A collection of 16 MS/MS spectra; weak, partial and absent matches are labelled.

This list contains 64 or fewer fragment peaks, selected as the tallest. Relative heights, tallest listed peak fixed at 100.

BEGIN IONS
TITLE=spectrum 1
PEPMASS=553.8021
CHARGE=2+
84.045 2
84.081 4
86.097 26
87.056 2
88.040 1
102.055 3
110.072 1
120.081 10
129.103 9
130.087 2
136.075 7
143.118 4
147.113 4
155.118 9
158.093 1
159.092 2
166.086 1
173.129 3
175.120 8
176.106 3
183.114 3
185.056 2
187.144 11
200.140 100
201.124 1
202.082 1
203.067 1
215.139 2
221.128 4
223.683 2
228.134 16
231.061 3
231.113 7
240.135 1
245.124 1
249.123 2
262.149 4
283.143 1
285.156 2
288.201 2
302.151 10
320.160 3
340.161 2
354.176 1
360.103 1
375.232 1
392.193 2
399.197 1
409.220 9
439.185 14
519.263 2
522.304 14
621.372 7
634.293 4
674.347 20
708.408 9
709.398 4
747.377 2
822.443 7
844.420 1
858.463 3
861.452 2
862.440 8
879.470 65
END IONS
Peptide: [Carbamidomethyl]-GLGNSVIFSR, probability 60%
Annotated peaks: 86.097 (L/I immonium); 87.056 (a1); 120.081 (F immonium); 158.093 (y1-NH3); 175.120 (y1); 200.140 (a2); 202.082 (internal-NS); 228.134 (b2); 245.124 (y2-NH3); 262.149 (y2); 285.156 (b3); 392.193 (y3-NH3); 399.197 (b4); 409.220 (y3); 522.304 (y4); 621.372 (y5); 708.408 (y6); 822.443 (y7); 861.452 (y8-H2O); 862.440 (y8-NH3); 879.470 (y8)

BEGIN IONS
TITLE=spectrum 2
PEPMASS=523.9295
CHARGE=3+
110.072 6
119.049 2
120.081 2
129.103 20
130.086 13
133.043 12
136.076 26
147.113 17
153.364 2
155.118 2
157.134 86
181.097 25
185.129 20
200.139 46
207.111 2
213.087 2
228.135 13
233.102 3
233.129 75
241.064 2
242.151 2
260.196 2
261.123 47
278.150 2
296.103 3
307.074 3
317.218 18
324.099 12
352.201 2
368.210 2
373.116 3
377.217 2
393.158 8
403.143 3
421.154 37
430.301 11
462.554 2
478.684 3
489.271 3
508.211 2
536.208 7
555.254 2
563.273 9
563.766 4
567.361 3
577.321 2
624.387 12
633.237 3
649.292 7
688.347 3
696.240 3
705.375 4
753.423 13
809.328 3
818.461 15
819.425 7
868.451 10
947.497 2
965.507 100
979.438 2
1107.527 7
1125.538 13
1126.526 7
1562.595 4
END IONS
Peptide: ALPYC[Carbamidomethyl]PDEGHIGLK, probability 99%
Theoretical neutral mass: 1568.7657 Da; Bonds covered: 11 of 13
Annotated peaks: 110.072 (H immonium); 129.103 (y1-H2O); 130.086 (y1-NH3); 133.043 (C(cam) immonium); 136.076 (Y immonium); 147.113 (y1); 157.134 (a2); 185.129 (b2); 213.087 (internal-PD); 233.129 (internal-PY-CO); 260.196 (y2); 261.123 (internal-PY); 317.218 (y3); 324.099 (internal-YC[Carbamidomethyl]); 368.210 (y7-H2O 2+); 373.116 (internal-C[Carbamidomethyl]PD); 377.217 (y7 2+); 421.154 (internal-PYC[Carbamidomethyl]); 430.301 (y4); 462.554 (y12 3+); 536.208 (internal-PDEGH); 563.273 (y10 2+); 567.361 (y5); 624.387 (y6); 633.237 (internal-PYC[Carbamidomethyl]PD); 649.292 (internal-PDEGHI); 753.423 (y7); 868.451 (y8); 947.497 (y9-H2O); 965.507 (y9); 1107.527 (y10-H2O); 1125.538 (y10)

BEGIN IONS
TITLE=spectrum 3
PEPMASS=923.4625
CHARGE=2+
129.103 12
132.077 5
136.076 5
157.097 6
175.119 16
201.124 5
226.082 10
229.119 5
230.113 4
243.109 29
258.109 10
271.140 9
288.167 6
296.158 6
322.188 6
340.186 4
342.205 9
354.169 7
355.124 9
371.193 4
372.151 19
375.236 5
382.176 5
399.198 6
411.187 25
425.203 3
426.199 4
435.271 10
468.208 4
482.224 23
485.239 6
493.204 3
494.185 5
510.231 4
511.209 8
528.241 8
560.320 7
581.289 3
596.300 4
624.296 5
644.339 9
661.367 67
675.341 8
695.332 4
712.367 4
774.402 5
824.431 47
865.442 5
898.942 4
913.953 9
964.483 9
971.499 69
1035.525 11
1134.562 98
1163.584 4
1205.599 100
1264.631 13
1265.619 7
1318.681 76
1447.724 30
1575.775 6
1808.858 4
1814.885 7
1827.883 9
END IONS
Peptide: GVNQELAYFYPELFR, probability 99%
Theoretical neutral mass: 1844.9097 Da; Bonds covered: 12 of 14
Annotated peaks: 129.103 (a2); 136.076 (Y immonium); 157.097 (b2); 175.119 (y1); 230.113 (internal-QE-CO); 243.109 (internal-NQ); 258.109 (internal-QE); 271.140 (b3); 322.188 (y2); 340.186 (internal-PEL); 371.193 (internal-QEL); 372.151 (internal-NQE); 382.176 (b4-NH3); 399.198 (b4); 435.271 (y3); 485.239 (internal-NQEL); 510.231 (b5-H2O); 528.241 (b5); 624.296 (b6-NH3); 644.339 (y5-NH3); 661.367 (y5); 695.332 (b7-NH3); 712.367 (b7); 824.431 (y6); 971.499 (y7); 1134.562 (y8); 1205.599 (y9); 1318.681 (y10); 1447.724 (y11); 1575.775 (y12)

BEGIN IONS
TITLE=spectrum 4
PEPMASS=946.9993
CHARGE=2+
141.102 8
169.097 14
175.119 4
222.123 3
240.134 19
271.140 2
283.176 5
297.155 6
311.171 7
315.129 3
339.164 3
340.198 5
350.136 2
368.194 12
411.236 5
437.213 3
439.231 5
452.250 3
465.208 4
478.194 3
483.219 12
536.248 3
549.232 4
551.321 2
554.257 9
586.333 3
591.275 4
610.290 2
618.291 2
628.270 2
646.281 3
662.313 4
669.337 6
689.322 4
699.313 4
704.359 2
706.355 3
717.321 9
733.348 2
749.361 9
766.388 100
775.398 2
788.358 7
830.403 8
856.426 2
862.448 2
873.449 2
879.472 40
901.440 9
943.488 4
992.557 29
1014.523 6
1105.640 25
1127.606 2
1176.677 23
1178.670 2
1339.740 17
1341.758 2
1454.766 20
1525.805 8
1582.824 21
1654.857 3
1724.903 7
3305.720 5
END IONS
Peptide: APAAGADYALILPPSYFR, probability 99%
Theoretical neutral mass: 1891.9832 Da; Bonds covered: 13 of 17
Annotated peaks: 141.102 (a2); 169.097 (b2); 175.119 (y1); 222.123 (b3-H2O); 240.134 (b3); 271.140 (internal-AAGA); 283.176 (a4); 297.155 (internal-PAAG); 311.171 (b4); 315.129 (internal-AGAD); 340.198 (a5); 350.136 (internal-ADY); 368.194 (b5); 411.236 (a6); 439.231 (b6); 483.219 (internal-PAAGAD); 536.248 (b7-H2O); 554.257 (b7); 669.337 (y5); 689.322 (a8); 699.313 (b8-H2O); 717.321 (b8); 749.361 (y6-NH3); 766.388 (y6); 788.358 (b9); 862.448 (y7-NH3); 873.449 (a10); 879.472 (y7); 901.440 (b10); 992.557 (y8); 1014.523 (b11); 1105.640 (y9); 1127.606 (b12); 1176.677 (y10); 1339.740 (y11); 1454.766 (y12); 1525.805 (y13); 1582.824 (y14); 1724.903 (y16)

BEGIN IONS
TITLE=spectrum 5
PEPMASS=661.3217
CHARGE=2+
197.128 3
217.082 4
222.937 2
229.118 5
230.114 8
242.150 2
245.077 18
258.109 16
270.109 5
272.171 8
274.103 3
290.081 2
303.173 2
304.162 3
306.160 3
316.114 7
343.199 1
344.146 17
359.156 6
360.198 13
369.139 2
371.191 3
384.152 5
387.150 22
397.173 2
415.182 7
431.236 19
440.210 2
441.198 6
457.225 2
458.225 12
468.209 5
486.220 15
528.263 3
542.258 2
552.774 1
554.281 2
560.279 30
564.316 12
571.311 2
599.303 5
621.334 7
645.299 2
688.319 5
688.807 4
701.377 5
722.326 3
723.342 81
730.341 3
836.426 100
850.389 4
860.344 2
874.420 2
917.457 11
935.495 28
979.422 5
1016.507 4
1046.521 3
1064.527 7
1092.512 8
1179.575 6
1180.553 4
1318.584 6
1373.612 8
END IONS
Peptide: AADEVLYEAGGAR, probability 99%
Theoretical neutral mass: 1320.6310 Da; Bonds covered: 9 of 12
Annotated peaks: 217.082 (internal-DE-CO); 229.118 (internal-EV); 230.114 (a3); 245.077 (internal-DE); 258.109 (b3); 303.173 (y3); 316.114 (internal-ADE); 344.146 (internal-DEV); 359.156 (a4); 360.198 (y4); 369.139 (b4-H2O); 387.150 (b4); 415.182 (internal-ADEV); 431.236 (y5); 458.225 (a5); 468.209 (b5-H2O); 486.220 (b5); 560.279 (y6); 571.311 (a6); 599.303 (b6); 723.342 (y7); 836.426 (y8); 935.495 (y9); 1046.521 (y10-H2O); 1064.527 (y10); 1179.575 (y11)

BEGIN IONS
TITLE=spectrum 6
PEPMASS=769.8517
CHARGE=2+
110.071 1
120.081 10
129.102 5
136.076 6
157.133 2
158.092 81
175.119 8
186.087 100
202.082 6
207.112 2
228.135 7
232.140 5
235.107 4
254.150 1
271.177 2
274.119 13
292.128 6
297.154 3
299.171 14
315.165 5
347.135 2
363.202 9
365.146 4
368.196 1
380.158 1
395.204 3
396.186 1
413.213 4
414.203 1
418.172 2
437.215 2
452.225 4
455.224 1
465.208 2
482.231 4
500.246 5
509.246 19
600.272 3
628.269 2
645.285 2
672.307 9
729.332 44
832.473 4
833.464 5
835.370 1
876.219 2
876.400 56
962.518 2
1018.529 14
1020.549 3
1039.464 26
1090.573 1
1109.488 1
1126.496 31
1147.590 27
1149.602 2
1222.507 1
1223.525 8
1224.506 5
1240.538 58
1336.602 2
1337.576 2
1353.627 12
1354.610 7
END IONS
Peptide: [Carbamidomethyl]-GAINSYFGYGGYGR, probability 65%
Annotated peaks: 120.081 (F immonium); 136.076 (Y immonium); 158.092 (a2); 175.119 (y1); 186.087 (b2); 202.082 (internal-NS); 228.135 (internal-IN); 232.140 (y2); 271.177 (a3); 297.154 (internal-INS-H2O); 299.171 (b3); 315.165 (internal-INS); 347.135 (internal-NSY-H2O); 365.146 (internal-NSY); 395.204 (y3); 396.186 (b4-NH3); 413.213 (b4); 452.225 (y4); 482.231 (b5-H2O); 500.246 (b5); 509.246 (y5); 672.307 (y6); 729.332 (y7); 876.400 (y8); 1039.464 (y9); 1126.496 (y10); 1240.538 (y11); 1336.602 (y12-NH3); 1353.627 (y12)

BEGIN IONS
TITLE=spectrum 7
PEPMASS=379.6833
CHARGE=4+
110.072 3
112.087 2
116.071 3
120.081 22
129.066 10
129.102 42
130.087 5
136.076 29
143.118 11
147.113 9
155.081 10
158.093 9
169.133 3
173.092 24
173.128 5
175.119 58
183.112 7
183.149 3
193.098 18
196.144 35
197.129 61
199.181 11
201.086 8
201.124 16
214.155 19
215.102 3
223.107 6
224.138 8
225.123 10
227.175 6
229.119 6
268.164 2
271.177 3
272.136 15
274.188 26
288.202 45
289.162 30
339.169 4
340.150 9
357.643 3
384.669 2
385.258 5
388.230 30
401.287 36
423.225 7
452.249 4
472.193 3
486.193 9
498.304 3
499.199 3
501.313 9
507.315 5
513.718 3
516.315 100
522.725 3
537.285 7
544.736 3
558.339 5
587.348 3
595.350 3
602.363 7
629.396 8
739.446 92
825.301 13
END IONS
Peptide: AEVKFEGDTLVNR with a calcium ion in place of two protons (+37.947 Da) (unlocalised), probability 90%
Annotated peaks: 112.087 (R-NH3 immonium); 120.081 (F immonium); 158.093 (y1-NH3); 173.092 (a2); 175.119 (y1); 201.086 (b2); 272.136 (y2-NH3); 289.162 (y2); 388.230 (y3); 499.199 (b9-H2O 2+); 501.313 (y4); 544.736 (y9 2+); 602.363 (y5)

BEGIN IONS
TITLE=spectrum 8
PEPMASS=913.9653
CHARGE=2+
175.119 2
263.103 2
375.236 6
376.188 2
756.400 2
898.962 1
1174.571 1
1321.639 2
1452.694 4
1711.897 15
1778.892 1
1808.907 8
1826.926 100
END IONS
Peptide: no confident match

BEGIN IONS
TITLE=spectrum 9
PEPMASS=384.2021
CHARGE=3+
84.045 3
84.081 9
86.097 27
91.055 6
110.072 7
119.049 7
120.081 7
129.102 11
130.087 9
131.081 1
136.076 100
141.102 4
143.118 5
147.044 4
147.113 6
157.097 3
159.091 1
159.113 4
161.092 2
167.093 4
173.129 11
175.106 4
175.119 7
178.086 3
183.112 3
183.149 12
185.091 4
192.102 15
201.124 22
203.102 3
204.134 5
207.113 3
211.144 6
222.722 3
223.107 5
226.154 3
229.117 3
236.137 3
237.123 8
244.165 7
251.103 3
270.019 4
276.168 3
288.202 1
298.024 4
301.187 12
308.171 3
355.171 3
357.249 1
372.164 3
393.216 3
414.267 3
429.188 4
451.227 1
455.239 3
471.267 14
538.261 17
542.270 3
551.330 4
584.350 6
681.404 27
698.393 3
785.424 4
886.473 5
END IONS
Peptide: YTTSFH[Carbamidomethyl]LPK, probability 75%
Annotated peaks: 84.081 (K-NH3 immonium); 86.097 (L/I immonium); 110.072 (H immonium); 120.081 (F immonium); 129.102 (y1-H2O); 130.087 (y1-NH3); 136.076 (Y immonium); 147.113 (y1); 175.106 (internal-TT-CO); 183.149 (internal-LP-CO); 185.091 (internal-TT-H2O); 203.102 (internal-TT); 211.144 (internal-LP); 226.154 (y2-H2O); 237.123 (a2); 244.165 (y2); 276.168 (y4 2+); 308.171 (internal-H[Carbamidomethyl]L); 357.249 (y3); 393.216 (y6 2+); 429.188 (internal-SFH[Carbamidomethyl]); 455.239 (internal-FH[Carbamidomethyl]L); 542.270 (internal-SFH[Carbamidomethyl]L); 551.330 (y4); 698.393 (y5); 785.424 (y6); 886.473 (y7)

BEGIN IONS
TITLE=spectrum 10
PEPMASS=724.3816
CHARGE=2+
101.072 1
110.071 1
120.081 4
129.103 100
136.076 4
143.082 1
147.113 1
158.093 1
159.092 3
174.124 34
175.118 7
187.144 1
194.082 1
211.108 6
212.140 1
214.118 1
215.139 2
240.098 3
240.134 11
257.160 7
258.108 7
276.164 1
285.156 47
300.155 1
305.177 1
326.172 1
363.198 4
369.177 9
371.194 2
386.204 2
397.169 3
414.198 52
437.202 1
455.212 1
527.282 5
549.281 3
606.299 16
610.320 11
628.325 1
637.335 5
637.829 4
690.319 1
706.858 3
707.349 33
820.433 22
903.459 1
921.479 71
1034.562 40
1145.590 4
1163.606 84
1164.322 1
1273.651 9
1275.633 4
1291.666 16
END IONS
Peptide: [Carbamidomethyl]-VQEITITGWSTR, probability 85%
Theoretical neutral mass: 1446.7467 Da; Bonds covered: 11 of 11
Annotated peaks: 101.072 (Q immonium); 129.103 (a1); 158.093 (y1-NH3); 159.092 (W immonium); 175.118 (y1); 187.144 (internal-IT-CO); 215.139 (internal-IT); 240.098 (internal-QE-H2O); 257.160 (a2); 258.108 (internal-QE); 276.164 (y2); 285.156 (b2); 363.198 (y3); 371.194 (internal-QEI); 386.204 (a3); 397.169 (b3-NH3); 414.198 (b3); 527.282 (b4); 549.281 (y4); 606.299 (y5); 610.320 (b5-H2O); 628.325 (b5); 637.335 (y11-H2O 2+); 637.829 (y11-NH3 2+); 690.319 (y6-NH3); 707.349 (y6); 820.433 (y7); 903.459 (y8-H2O); 921.479 (y8); 1034.562 (y9); 1145.590 (y10-H2O); 1163.606 (y10); 1273.651 (b11); 1291.666 (y11)

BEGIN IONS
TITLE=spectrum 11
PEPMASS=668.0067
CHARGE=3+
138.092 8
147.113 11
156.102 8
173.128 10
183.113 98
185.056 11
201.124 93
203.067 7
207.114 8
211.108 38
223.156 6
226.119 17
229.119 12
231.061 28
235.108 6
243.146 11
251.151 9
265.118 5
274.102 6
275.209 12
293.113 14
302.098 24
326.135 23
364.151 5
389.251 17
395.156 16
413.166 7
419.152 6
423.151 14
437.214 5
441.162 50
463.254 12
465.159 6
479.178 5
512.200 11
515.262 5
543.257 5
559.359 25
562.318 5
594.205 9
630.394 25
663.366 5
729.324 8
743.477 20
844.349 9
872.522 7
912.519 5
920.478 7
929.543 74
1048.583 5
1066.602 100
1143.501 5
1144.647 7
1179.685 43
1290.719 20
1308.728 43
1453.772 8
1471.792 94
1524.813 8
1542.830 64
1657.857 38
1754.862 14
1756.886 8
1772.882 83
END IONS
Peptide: EVDDAYELHGELAGLNKK selected as M+1, probability 90%
Theoretical neutral mass: 1999.9851 Da; Bonds covered: 15 of 17
Annotated peaks: 147.113 (y1); 201.124 (a2); 203.067 (internal-DD-CO); 207.114 (internal-AY-CO); 211.108 (b2-H2O); 223.156 (internal-LH-CO); 229.119 (b2); 231.061 (internal-DD); 235.108 (internal-AY); 243.146 (internal-NK); 251.151 (internal-LH); 265.118 (internal-YE-CO); 275.209 (y2); 293.113 (internal-YE); 302.098 (internal-DDA); 326.135 (b3-H2O); 364.151 (internal-AYE); 389.251 (y3); 437.214 (internal-ELHG); 441.162 (b4-H2O); 465.159 (internal-DDAY); 479.178 (internal-DAYE); 512.200 (b5-H2O); 543.257 (internal-YELH); 559.359 (y5); 630.394 (y6); 743.477 (y7); 872.522 (y8); 912.519 (y9-NH3); 929.543 (y9); 1048.583 (y10-H2O); 1066.602 (y10); 1179.685 (y11); 1290.719 (y12-H2O); 1308.728 (y12); 1453.772 (y13-H2O); 1471.792 (y13); 1524.813 (y14-H2O); 1542.830 (y14); 1657.857 (y15); 1754.862 (y16-H2O); 1772.882 (y16)

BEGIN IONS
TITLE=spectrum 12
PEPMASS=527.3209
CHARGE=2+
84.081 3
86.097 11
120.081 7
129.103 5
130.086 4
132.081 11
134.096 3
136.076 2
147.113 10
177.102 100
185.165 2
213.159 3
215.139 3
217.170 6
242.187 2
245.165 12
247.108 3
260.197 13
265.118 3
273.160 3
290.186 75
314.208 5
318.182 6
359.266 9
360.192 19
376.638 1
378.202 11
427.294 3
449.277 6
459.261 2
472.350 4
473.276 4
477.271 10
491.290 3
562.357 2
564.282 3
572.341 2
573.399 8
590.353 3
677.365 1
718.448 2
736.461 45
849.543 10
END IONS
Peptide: [Carbamidomethyl]-FLYTLVLK, probability 85%
Theoretical neutral mass: 1052.6270 Da; Bonds covered: 7 of 7
Annotated peaks: 84.081 (K-NH3 immonium); 86.097 (L/I immonium); 120.081 (F immonium); 129.103 (y1-H2O); 130.086 (y1-NH3); 136.076 (Y immonium); 147.113 (y1); 177.102 (a1); 185.165 (internal-LV-CO); 213.159 (internal-LV); 215.139 (internal-TL); 242.187 (y2-H2O); 247.108 (internal-YT-H2O); 260.197 (y2); 265.118 (internal-YT); 290.186 (a2); 314.208 (internal-TLV); 318.182 (b2); 359.266 (y3); 360.192 (internal-LYT-H2O); 378.202 (internal-LYT); 427.294 (internal-TLVL); 472.350 (y4); 477.271 (internal-YTLV); 491.290 (internal-LYTL); 564.282 (b4-H2O); 573.399 (y5); 677.365 (b5-H2O); 718.448 (y6-H2O); 736.461 (y6); 849.543 (y7)

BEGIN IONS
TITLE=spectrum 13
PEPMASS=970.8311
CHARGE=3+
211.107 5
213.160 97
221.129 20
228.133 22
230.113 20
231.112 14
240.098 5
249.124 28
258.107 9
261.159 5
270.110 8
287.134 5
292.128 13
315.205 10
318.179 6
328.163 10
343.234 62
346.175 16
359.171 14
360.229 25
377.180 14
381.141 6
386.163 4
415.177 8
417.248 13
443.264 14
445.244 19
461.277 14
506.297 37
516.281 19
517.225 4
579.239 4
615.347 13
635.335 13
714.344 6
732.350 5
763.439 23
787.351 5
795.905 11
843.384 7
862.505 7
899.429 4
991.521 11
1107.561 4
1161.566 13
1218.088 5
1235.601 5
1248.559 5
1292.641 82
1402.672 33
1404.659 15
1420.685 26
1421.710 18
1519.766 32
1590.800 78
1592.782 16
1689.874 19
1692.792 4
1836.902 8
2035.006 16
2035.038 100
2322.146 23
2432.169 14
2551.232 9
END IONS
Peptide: VIFTQGTEPTFVAVQGEDEVKEYPVK, probability 99%
Theoretical neutral mass: 2909.4699 Da; Bonds covered: 16 of 25
Annotated peaks: 213.160 (b2); 221.129 (internal-FT-CO); 228.133 (internal-VQ); 230.113 (internal-TQ); 231.112 (internal-FT-H2O); 249.124 (internal-FT); 261.159 (internal-IF); 287.134 (internal-TQG); 318.179 (y5 2+); 328.163 (internal-PTF-H2O); 343.234 (y3); 346.175 (internal-PTF); 359.171 (internal-FTQ-H2O); 360.229 (b3); 377.180 (internal-FTQ); 417.248 (internal-FVAV); 443.264 (b4-H2O); 445.244 (internal-PTFV); 461.277 (b4); 506.297 (y4); 516.281 (internal-PTFVA); 615.347 (internal-PTFVAV); 635.335 (y5); 763.439 (y6); 795.905 (y14 2+); 862.505 (y7); 1161.566 (y21 2+); 1235.601 (y10); 1292.641 (y11); 1402.672 (y12-H2O); 1420.685 (y12); 1519.766 (y13); 1590.800 (y14); 1689.874 (y15); 2035.038 (y18); 2322.146 (y21); 2432.169 (y22-H2O); 2551.232 (y23)

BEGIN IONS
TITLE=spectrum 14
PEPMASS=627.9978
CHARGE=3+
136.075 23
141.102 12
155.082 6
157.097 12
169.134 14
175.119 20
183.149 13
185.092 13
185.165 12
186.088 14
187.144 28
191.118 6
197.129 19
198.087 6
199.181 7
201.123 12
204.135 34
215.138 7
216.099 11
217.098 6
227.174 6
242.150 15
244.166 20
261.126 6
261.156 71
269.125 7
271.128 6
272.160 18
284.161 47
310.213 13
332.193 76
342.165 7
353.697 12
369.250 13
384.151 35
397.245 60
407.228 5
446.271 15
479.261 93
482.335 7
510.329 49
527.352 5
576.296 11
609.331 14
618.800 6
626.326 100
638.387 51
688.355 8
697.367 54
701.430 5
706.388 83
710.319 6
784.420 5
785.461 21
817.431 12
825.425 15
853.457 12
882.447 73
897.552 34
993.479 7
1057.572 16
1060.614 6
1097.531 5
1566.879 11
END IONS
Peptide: TGLYPIPGNDFPYTLGR selected as M+1, probability 85%
Theoretical neutral mass: 1879.9468 Da; Bonds covered: 7 of 16
Annotated peaks: 136.075 (Y immonium); 175.119 (y1); 244.166 (a3); 272.160 (b3); 353.697 (y6 2+); 446.271 (y4); 609.331 (y5); 618.800 (y11 2+); 706.388 (y6); 853.457 (y7)

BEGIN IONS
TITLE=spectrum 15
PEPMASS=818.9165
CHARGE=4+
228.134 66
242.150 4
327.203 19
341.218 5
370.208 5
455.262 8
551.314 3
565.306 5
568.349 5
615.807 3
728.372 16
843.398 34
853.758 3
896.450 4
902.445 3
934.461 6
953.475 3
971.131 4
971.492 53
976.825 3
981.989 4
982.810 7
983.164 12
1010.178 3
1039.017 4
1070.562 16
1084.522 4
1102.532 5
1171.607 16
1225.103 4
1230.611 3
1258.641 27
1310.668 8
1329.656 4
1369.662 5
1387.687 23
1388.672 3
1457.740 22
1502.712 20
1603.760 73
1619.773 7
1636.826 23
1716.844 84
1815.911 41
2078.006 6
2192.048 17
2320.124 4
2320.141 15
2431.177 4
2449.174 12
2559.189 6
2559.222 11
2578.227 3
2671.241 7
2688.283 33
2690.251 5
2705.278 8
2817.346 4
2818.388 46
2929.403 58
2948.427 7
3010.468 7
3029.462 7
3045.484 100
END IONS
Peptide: [Carbamidomethyl]-GLVQLQQEKDNFVITDESTVKDYYNIR, probability 50%
Annotated peaks: 228.134 (b2); 242.150 (internal-QL); 327.203 (b3); 341.218 (internal-LVQ); 370.208 (internal-QLQ); 455.262 (b4); 551.314 (b5-NH3); 565.306 (y4); 568.349 (b5); 728.372 (y5); 843.398 (y6); 902.445 (y22 3+); 953.475 (y7-H2O); 971.492 (y7); 981.989 (y16 2+); 1039.017 (y17 2+); 1070.562 (y8); 1171.607 (y9); 1225.103 (y20 2+); 1258.641 (y10); 1310.668 (b11); 1369.662 (y11-H2O); 1387.687 (y11); 1457.740 (b12); 1502.712 (y12); 1603.760 (y13); 1636.826 (parent 2+); 1716.844 (y14); 1815.911 (y15); 2192.048 (y18); 2320.141 (y19); 2431.177 (y20-H2O); 2449.174 (y20); 2559.222 (y21-H2O); 2688.283 (y22-NH3); 2818.388 (y23); 2929.403 (y24-NH3)

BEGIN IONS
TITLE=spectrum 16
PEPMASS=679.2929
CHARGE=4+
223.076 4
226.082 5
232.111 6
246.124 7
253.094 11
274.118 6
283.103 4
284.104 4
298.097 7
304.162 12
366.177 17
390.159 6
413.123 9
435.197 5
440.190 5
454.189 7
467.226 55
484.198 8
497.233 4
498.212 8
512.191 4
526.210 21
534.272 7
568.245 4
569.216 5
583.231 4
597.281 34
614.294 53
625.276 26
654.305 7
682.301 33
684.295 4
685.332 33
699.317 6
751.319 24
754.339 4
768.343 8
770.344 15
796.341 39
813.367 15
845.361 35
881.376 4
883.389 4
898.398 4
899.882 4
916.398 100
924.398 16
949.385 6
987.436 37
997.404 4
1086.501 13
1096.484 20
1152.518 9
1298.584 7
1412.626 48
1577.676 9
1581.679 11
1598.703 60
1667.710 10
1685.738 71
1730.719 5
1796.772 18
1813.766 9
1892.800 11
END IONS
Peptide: unidentified

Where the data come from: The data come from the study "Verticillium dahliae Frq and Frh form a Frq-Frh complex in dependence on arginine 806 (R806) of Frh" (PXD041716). Sampled organism(s): Verticillium dahliae JR2. Cleaved with trypsin. Data were collected on Q Exactive HF. Fragments with a clear isotope pattern were recalculated as singly charged ions.